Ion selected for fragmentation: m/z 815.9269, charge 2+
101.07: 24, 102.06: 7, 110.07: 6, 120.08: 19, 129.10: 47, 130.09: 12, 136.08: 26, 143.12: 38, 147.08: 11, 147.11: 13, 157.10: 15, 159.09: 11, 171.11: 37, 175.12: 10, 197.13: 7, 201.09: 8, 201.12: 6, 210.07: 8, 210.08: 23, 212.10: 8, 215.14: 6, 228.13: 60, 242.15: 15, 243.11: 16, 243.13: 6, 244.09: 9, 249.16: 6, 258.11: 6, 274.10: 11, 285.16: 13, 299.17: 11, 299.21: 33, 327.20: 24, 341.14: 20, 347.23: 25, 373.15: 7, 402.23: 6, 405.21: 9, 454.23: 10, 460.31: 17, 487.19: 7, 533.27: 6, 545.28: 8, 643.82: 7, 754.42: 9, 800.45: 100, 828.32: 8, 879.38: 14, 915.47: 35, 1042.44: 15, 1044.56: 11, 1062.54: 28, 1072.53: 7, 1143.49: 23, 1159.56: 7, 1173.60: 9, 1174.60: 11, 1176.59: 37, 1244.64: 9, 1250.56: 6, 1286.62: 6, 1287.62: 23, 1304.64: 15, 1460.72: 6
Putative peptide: AVGVQNFDPNEISLK [confident]
Matched intensity: 69%
Backbone bonds with an ion: 10 of 14
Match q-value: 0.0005
Observed mass: 1629.839 Da
Specificity: one end was not made by the enzyme
Explained peaks:
y1 +K 147.11
y3 +SL 347.23
y4 +I 460.31
y7 +PNE 800.45
y8 +D 915.47
y9 +F 1062.54
y10 +N 1176.59
y11 +Q 1304.64
y13 +GV 1460.72
b2 +AV 171.11
b3 +G 228.13
b4 +V 327.20
y1-18 129.10
y1-17 130.09
y10-17 1159.56
y11-17 1287.62
y11-18(2+) 643.82
a2 143.12
a4 299.21
int(VG) 157.10
int(IS) 201.12
int(PN) 212.10
int(EI-28) 215.14
int(QN) 243.11
int(EI) 243.13
int(NE) 244.09
int(GVQ) 285.16
int(PNE) 341.14
int(PNEI) 454.23
Q immonium 101.07
E immonium 102.06
F immonium 120.08

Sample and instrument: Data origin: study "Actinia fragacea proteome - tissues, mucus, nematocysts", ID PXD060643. The sample under study is from Actinia fragacea. Experimental condition: extract: SDT buffer protein extract, trypsin digest. Peptides were produced with trypsin as the protease. Acquired on Q Exactive HF.